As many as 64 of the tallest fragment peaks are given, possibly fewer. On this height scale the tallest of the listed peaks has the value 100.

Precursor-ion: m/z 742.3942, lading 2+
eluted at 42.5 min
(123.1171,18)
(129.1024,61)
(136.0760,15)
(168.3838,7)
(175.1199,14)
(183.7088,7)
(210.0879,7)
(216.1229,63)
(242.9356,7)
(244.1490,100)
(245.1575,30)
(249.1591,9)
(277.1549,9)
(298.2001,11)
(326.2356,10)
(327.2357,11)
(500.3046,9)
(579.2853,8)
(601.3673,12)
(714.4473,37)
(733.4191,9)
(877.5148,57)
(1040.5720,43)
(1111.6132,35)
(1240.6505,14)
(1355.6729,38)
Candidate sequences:
1) KDEAYYIAEILR (99%)
Molecular formula: C68H106N16O21
Calculated mass: 1482.7718 Da
Precursor error: +1.3 ppm
Cleavages seen: 8 of 11
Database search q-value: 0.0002
Precursor neutral mass: 1482.774 Da
Order taken from the database: A8-L11
Peak labels:
136.0760 immonium Y
175.1199 y1
249.1591 int. YI-28
277.1549 int. YI
601.3673 y5
714.4473 y6
877.5148 y7
1040.5720 y8
1111.6132 y9
1240.6505 y10
1355.6729 y11

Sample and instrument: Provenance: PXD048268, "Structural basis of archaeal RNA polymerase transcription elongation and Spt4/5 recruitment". The sample material stems from Pyrococcus furiosus. Sample details: strain: HisOnly; material: His-tag affinity eluate from cell lysate; genotype: plasmid expressing 6xHis-tag only; treatment: pulldown bait: His-tag only (control); time: 12 hours growth; medium: half-strength SME with yeast extract, peptone, pyruvate; setting: 95 °C, anaerobic. Enzyme used for proteolysis: trypsin. Spectra from Q Exactive HF.